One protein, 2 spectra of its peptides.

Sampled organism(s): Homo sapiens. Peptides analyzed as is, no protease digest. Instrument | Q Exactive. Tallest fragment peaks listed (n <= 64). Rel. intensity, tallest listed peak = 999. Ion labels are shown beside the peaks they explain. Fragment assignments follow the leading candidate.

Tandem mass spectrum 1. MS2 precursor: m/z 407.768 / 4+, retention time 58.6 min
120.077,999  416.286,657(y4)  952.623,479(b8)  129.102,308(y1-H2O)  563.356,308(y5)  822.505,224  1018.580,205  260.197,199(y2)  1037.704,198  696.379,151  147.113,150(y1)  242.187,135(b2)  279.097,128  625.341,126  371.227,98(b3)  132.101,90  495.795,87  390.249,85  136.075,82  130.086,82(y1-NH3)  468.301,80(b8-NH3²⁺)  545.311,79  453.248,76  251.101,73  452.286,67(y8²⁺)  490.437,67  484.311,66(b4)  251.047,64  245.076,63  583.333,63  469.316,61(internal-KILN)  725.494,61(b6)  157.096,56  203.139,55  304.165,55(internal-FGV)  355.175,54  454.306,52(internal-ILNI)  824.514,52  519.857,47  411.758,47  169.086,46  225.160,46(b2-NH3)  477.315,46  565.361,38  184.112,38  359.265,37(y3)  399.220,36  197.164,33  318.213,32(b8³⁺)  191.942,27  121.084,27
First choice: LKEIKILNIFGVIK
Confidence: very strong
Runners-up: none

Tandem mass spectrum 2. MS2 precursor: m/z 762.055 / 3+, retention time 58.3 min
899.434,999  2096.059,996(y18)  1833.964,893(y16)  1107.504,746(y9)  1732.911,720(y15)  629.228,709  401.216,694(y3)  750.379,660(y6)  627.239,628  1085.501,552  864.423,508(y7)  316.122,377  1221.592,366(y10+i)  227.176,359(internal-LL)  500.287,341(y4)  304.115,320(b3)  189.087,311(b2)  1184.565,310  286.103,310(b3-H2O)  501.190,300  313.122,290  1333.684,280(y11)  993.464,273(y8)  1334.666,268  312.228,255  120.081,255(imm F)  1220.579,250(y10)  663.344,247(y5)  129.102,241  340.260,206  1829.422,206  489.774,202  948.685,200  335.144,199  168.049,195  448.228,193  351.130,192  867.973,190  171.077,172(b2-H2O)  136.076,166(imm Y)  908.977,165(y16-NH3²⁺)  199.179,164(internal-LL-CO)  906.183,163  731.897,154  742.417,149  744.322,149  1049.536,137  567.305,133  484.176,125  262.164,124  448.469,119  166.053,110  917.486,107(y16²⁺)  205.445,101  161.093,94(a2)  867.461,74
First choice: STDFTGTIKLLNENSYVPRE
Confidence: very strong
Runners-up: none

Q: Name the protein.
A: Transferrin receptor protein 1 (TFRC, P02786).

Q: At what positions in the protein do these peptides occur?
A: STDFTGTIKLLNENSYVPRE (137-156), LKEIKILNIFGVIK (381-394).

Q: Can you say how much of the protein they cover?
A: 4% (34 of 760 residues).